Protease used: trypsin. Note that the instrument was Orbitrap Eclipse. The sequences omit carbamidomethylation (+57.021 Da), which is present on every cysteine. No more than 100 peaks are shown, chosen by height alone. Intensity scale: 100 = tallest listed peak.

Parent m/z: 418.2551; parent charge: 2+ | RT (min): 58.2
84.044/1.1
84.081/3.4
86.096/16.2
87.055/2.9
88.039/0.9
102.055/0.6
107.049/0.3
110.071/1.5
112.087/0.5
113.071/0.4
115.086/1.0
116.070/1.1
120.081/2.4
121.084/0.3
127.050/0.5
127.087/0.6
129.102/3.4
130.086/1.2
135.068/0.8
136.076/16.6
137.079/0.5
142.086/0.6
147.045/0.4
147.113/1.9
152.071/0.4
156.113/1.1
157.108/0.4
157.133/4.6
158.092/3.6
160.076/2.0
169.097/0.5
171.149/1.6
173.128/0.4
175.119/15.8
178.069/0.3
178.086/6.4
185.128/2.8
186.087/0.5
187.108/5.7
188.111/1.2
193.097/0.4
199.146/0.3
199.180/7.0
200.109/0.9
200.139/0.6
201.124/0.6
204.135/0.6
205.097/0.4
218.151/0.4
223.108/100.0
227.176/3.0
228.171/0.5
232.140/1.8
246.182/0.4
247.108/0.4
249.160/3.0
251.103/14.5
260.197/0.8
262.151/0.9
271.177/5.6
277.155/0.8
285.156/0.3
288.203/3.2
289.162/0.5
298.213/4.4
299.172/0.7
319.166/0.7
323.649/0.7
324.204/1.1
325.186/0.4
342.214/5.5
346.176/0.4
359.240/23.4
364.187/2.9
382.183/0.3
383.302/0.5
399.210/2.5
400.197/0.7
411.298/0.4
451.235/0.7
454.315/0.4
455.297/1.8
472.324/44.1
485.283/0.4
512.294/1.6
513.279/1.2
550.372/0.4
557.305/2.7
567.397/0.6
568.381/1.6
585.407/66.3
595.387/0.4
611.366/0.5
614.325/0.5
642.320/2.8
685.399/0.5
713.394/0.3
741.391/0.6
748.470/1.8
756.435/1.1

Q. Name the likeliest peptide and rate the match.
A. SYLIAIR
Posterior probability: 0.99
Other contenders: none in contention

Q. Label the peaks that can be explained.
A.
86.096: immonium L/I
112.087: immonium R-NH3
136.076: immonium Y
137.079: immonium Y isotope
157.108: y(1)-H2O
157.133: IA-CO internal
158.092: y(1)-NH3
175.119: y(1)
185.128: IA internal
199.180: LI-CO internal
223.108: a(2)
227.176: LI internal
249.160: YL-CO internal
251.103: b(2)
271.177: y(2)-NH3
277.155: YL internal
288.203: y(2)
298.213: LIA internal
342.214: y(3)-NH3
346.176: b(3)-H2O
359.240: y(3)
364.187: b(3)
411.298: LIAI internal
454.315: y(4)-H2O
455.297: y(4)-NH3
472.324: y(4)
568.381: y(5)-NH3
585.407: y(5)
748.470: y(6)

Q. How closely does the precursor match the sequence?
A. Against the calculated m/z of 418.2554, the error is -0.8 ppm.